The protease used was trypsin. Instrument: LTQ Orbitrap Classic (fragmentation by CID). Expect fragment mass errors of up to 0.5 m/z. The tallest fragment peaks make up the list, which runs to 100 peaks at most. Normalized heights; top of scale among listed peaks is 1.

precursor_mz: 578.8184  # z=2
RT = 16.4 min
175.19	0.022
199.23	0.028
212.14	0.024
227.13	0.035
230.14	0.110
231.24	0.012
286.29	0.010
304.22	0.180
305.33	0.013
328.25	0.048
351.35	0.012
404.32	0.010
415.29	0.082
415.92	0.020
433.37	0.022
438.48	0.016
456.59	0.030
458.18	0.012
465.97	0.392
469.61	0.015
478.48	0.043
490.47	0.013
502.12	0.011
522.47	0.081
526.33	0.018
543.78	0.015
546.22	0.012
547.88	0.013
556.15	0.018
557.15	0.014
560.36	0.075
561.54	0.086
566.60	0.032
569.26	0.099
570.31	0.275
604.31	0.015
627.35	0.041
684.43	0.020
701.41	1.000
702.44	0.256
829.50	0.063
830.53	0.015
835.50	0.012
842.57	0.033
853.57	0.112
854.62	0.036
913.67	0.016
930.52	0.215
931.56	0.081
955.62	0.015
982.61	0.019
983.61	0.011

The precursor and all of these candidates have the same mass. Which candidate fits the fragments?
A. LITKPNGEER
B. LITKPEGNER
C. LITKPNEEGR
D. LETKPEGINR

It is A, LITKPNGEER. Matches among the b and y ions: 17 for A, 15 for B, 14 for C and 5 for D.

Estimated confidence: 99%
Explained peaks: 175.19 = y1+ | 199.23 = a2+ | 227.13 = b2+ | 304.22 = y2+ | 328.25 = b3+ | 415.29 = y3-H2O+ or y7++ | 433.37 = y3+ | 465.97 = y8++ | 522.47 = y9++ | 701.41 = y6+ | 702.44 = y6+ isotope | 829.50 = y7+ | 830.53 = y7+ isotope | 853.57 = b8+ | 854.62 = b8+ isotope | 930.52 = y8+ | 931.56 = y8+ isotope | 982.61 = b9+ | 983.61 = b9+ isotope